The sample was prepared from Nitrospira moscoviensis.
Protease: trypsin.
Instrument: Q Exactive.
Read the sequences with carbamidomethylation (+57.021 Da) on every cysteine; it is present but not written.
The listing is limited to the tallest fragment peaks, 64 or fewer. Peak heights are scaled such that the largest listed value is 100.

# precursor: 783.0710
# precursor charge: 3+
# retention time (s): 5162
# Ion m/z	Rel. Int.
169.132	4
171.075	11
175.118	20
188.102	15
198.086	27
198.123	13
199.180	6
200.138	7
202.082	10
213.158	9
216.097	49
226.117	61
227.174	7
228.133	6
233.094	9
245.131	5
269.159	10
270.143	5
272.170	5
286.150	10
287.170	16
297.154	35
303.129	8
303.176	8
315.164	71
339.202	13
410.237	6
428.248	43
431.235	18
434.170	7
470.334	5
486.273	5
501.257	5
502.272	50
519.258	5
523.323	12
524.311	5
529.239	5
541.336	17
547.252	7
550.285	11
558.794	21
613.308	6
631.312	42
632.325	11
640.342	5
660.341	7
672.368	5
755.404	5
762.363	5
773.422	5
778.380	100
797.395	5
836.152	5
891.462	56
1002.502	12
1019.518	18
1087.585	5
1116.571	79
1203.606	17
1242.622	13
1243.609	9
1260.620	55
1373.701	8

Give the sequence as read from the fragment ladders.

Precursor at m/z 783.0710 and 3+, hence neutral mass 2346.191 Da.

y ions in order from the C-terminus, measured from water plus a proton (19.018):
y1 175.118: +156.100 = R
y2 303.176: +128.058 = Q
y3 431.235: +128.059 = Q
y4 502.272: +71.037 = A
y5 631.312: +129.040 = E
y6 778.380: +147.068 = F
y7 891.462: +113.082 = L/I
y8 1019.518: +128.056 = Q
y9 1116.571: +97.053 = P
y10 1203.606: +87.035 = S
y11 1260.620: +57.014 = G
y12 1373.701: +113.081 = L/I
From the final y ion to the full peptide (MH+): 973.50 = a gap, not read here

b ions in order from the N-terminus, measured from a proton (1.007):
b2 216.097: +215.090 = a gap that fits N + T, or Q + S (order open)
b3 315.164: +99.067 = V
b4 428.248: +113.084 = L/I
b5 541.336: +113.088 = L/I
b6 672.368: +131.032 = M
b7 773.422: +101.054 = T
b? 1087.585: +314.163 = a gap that fits K + W (order open)

Between the cleavages of b 773.422 and y 1373.701, by the precursor mass: 201.08 = a gap that fits N + S (order open)

Combined: [215.090 Da]VLLMT[201.08 Da]LGSPQLFEAQQR. These steps give only the mass of each gap. Mass does not tell L from I, so L stands for either.

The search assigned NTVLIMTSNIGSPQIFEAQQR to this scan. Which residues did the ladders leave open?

215.090 = NT (calculated 215.091)
201.08 = SN (calculated 201.075)
The peptide's calculated mass is 2346.200 Da.

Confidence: firm
Assignments: 175.12 [y1+ +R]; 303.18 [y2+ +Q]; 431.24 [y3+ +Q]; 502.27 [y4+ +A]; 631.31 [y5+ +E]; 778.38 [y6+ +F]; 891.46 [y7+ +I]; 1019.52 [y8+ +Q]; 1116.57 [y9+ +P]; 558.79 [y9++]; 1203.61 [y10+ +S]; 1260.62 [y11+ +G]; 1373.70 [y12+ +I]; 216.10 [b2+ +NT]; 315.16 [b3+ +V]; 428.25 [b4+ +L]; 541.34 [b5+ +I]; 672.37 [b6+ +M]; 773.42 [b7+ +T]; 1087.59 [b10+ +SNI]; 286.15 [y2-NH3+]; 613.31 [y5-H2O+]; 1002.50 [y8-NH3+]; 501.26 [y8-H2O++]; 550.29 [y9-NH3++]; 1242.62 [y11-H2O+]; 1243.61 [y11-NH3+]; 198.09 [b2-H2O+]; 297.15 [b3-H2O+]; 410.24 [b4-H2O+]; 523.32 [b5-H2O+]; 524.31 [b5-NH3+]; 755.40 [b7-H2O+]; 188.10 [a2+]; 287.17 [a3+]; 198.12 [int(PQ-CO)]; 199.18 [int(LI-CO)]; 200.14 [int(NI-CO)]; 202.08 [int(SN)]; 213.16 [int(VL)]; 226.12 [int(PQ)]; 227.17 [int(LI)]; 228.13 [int(NI)]; 233.09 [int(MT)]; 245.13 [int(IM)]; 303.13 [int(TSN)]; 339.20 [int(PQI)]; 434.17 [int(MTSN)]